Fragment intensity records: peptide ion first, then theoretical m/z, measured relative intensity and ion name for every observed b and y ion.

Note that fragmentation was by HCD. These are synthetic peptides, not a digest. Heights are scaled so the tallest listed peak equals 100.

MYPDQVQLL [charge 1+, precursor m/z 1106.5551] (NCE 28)
132.102[3] [y(1)]  295.111[6] [b(2)]  373.245[9] [y(3)]  507.191[6] [b(4)]  635.249[26] [b(5)]  734.318[62] [b(6)]
812.451[100] [y(7)]  862.376[28] [b(7)]  975.460[37] [b(8)]

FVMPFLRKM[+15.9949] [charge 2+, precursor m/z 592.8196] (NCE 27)
166.053[4] [y(1)]  247.144[65] [b(2)]  294.148[1] [y(2)]  355.705[2] [y(5) 2+]  378.185[7] [b(3)]  404.231[49] [y(6) 2+]
450.249[3] [y(3)]  469.751[75] [y(7) 2+]  475.237[1] [b(4)]  510.297[1] [b(8) 2+]  519.285[4] [y(8) 2+]  563.333[3] [y(4)]
710.402[7] [y(5)]  735.390[1] [b(6)]  807.455[100] [y(6)]  891.491[1] [b(7)]  938.495[32] [y(7)]  1019.586[2] [b(8)]
1037.563[1] [y(8)]

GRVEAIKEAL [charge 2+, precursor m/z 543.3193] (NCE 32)
132.102[19] [y(1)]  203.139[17] [y(2)]  214.130[4] [b(2)]  313.198[1] [b(3)]  332.182[3] [y(3)]  377.732[2] [b(7) 2+]
442.253[85] [b(8) 2+]  460.277[12] [y(4)]  477.772[60] [b(9) 2+]  513.278[33] [b(5)]  573.361[2] [y(5)]  626.362[100] [b(6)]
644.398[8] [y(6)]  754.457[66] [b(7)]  872.509[1] [y(8)]  883.500[17] [b(8)]  954.537[3] [b(9)]

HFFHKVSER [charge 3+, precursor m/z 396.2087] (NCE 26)
175.119[35] [y(1)]  285.135[35] [b(2)]  309.682[16] [y(5) 2+]  349.182[59] [b(5) 2+]  378.212[11] [y(6) 2+]  391.194[57] [y(3)]
398.716[20] [b(6) 2+]  432.203[21] [b(3)]  451.746[4] [y(7) 2+]  490.262[100] [y(4)]  506.754[5] [b(8) 2+]  525.280[25] [y(8) 2+]
569.262[13] [b(4)]  618.357[22] [y(5)]  697.357[3] [b(5)]  755.416[3] [y(6)]

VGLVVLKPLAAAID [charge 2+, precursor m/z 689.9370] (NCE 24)
134.045[1] [y(1)]  157.097[1] [b(2)]  247.129[65] [y(2)]  270.181[29] [b(3)]  318.166[10] [y(3)]  369.250[40] [b(4)]
389.203[4] [y(4)]  460.240[2] [y(5)]  468.318[28] [b(5)]  495.839[5] [b(10) 2+]  531.358[43] [b(11) 2+]  566.876[75] [b(12) 2+]
573.324[1] [y(6)]  581.402[49] [b(6)]  623.418[12] [b(13) 2+]  670.377[13] [y(7)]  709.497[7] [b(7)]  798.472[16] [y(8)]
806.550[1] [b(8)]  911.556[21] [y(9)]  919.634[4] [b(9)]  990.671[11] [b(10)]  1010.624[24] [y(10)]  1061.708[24] [b(11)]
1109.693[7] [y(11)]  1132.745[100] [b(12)]  1245.829[1] [b(13)]  1279.798[1] [y(13)]

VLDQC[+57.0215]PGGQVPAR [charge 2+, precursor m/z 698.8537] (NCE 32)
175.119[13] [y(1)]  213.160[12] [b(2)]  328.187[6] [b(3)]  343.209[36] [y(3)]  391.219[6] [y(8) 2+]  442.277[5] [y(4)]
456.245[10] [b(4)]  471.235[14] [y(9) 2+]  535.264[7] [y(10) 2+]  570.336[5] [y(5)]  616.276[15] [b(5)]  684.379[10] [y(7)]
781.432[100] [y(8)]  941.462[28] [y(9)]  1184.548[14] [y(11)]

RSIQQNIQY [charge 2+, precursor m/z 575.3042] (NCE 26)
182.081[20] [y(1)]  243.145[2] [b(4) 2+]  244.140[1] [b(2)]  307.174[6] [b(5) 2+]  310.140[29] [y(2)]  357.224[11] [b(3)]
364.196[45] [b(6) 2+]  420.738[43] [b(7) 2+]  423.224[3] [y(3)]  484.767[7] [b(8) 2+]  485.283[28] [b(4)]  537.267[1] [y(4)]
613.342[22] [b(5)]  665.325[1] [y(5)]  727.385[73] [b(6)]  793.384[1] [y(6)]  840.469[100] [b(7)]  968.527[36] [b(8)]

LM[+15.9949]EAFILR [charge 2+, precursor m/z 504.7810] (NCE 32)
175.119[12] [y(1)]  261.127[18] [b(2)]  274.681[1] [y(4) 2+]  288.203[9] [y(2)]  390.169[7] [b(3)]  401.287[9] [y(3)]
448.239[9] [y(7) 2+]  461.206[2] [b(4)]  548.355[24] [y(4)]  608.275[1] [b(5)]  619.393[36] [y(5)]  721.359[1] [b(6)]
748.435[100] [y(6)]  895.471[13] [y(7)]

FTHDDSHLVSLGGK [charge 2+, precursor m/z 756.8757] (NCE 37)
147.113[24] [y(1)]  204.134[35] [y(2)]  249.123[5] [b(2)]  261.156[100] [y(3)]  374.240[32] [y(4)]  386.182[10] [b(3)]
405.745[1] [y(8) 2+]  420.667[31] [b(7) 2+]  461.272[78] [y(5)]  477.209[18] [b(8) 2+]  501.209[9] [b(4)]  526.743[4] [b(9) 2+]
560.340[35] [y(6)]  564.288[3] [y(11) 2+]  570.259[6] [b(10) 2+]  616.236[12] [b(5)]  632.818[34] [y(12) 2+]  655.312[1] [b(12) 2+]
673.424[18] [y(7)]  683.341[8] [y(13) 2+]  703.268[15] [b(6)]  810.483[10] [y(8)]  840.327[28] [b(7)]  897.515[12] [y(9)]
953.411[18] [b(8)]  1012.542[13] [y(10)]  1052.480[7] [b(9)]  1127.569[24] [y(11)]  1139.512[2] [b(10)]  1252.596[1] [b(11)]
1264.628[5] [y(12)]

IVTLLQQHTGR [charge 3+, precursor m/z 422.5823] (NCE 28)
175.119[3] [y(1)]  213.160[32] [b(2)]  232.140[8] [y(2)]  235.627[1] [y(4) 2+]  299.656[2] [y(5) 2+]  314.207[6] [b(3)]
333.188[16] [y(3)]  363.686[9] [y(6) 2+]  420.228[62] [y(7) 2+]  427.292[1] [b(4)]  470.247[26] [y(4)]  476.770[26] [y(8) 2+]
527.294[100] [y(9) 2+]  546.314[1] [b(10) 2+]  576.828[19] [y(10) 2+]  598.306[28] [y(5)]  726.364[30] [y(6)]  839.448[29] [y(7)]
952.532[3] [y(8)]  1053.580[1] [y(9)]

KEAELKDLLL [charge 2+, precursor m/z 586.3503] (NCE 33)
132.102[27] [y(1)]  245.186[68] [y(2)]  258.145[22] [b(2)]  329.182[14] [b(3)]  350.205[2] [b(6) 2+]  358.270[2] [y(3)]
407.719[45] [b(7) 2+]  458.225[20] [b(4)]  464.261[100] [b(8) 2+]  520.803[33] [b(9) 2+]  571.309[62] [b(5)]  601.392[23] [y(5)]
699.404[45] [b(6)]  714.476[18] [y(6)]  814.430[50] [b(7)]  843.519[10] [y(7)]  914.556[33] [y(8)]  927.515[89] [b(8)]
1040.599[18] [b(9)]  1043.598[22] [y(9)]

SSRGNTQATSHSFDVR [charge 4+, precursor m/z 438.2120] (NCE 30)
175.071[2] [b(2)]  175.119[7] [y(1)]  251.622[1] [b(5) 2+]  274.187[100] [y(2)]  302.146[14] [b(6) 2+]  331.172[2] [b(3)]
366.175[1] [b(7) 2+]  380.690[17] [y(6) 2+]  388.194[4] [b(4)]  389.214[6] [y(3)]  424.206[13] [y(7) 2+]  474.730[15] [y(8) 2+]
502.237[33] [b(5)]  510.249[34] [y(9) 2+]  536.283[7] [y(4)]  554.936[1] [y(15) 3+]  603.284[11] [b(6)]  623.315[32] [y(5)]
731.343[3] [b(7)]  760.374[8] [y(6)]  847.406[7] [y(7)]  948.453[2] [y(8)]

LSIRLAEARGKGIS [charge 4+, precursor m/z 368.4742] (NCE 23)
106.050[2] [y(1)]  201.123[1] [b(2)]  219.134[1] [y(2)]  235.658[1] [b(4) 2+]  344.709[8] [y(7) 2+]  386.563[1] [y(11) 3+]
399.247[1] [b(11) 3+]  418.254[4] [b(12) 3+]  424.258[16] [y(12) 3+]  444.749[1] [y(9) 2+]  453.269[100] [y(13) 3+]  455.949[1] [b(13) 3+]
461.272[1] [y(5)]  501.291[1] [y(10) 2+]  579.341[1] [y(11) 2+]  598.367[1] [b(11) 2+]  626.878[2] [b(12) 2+]  635.883[1] [y(12) 2+]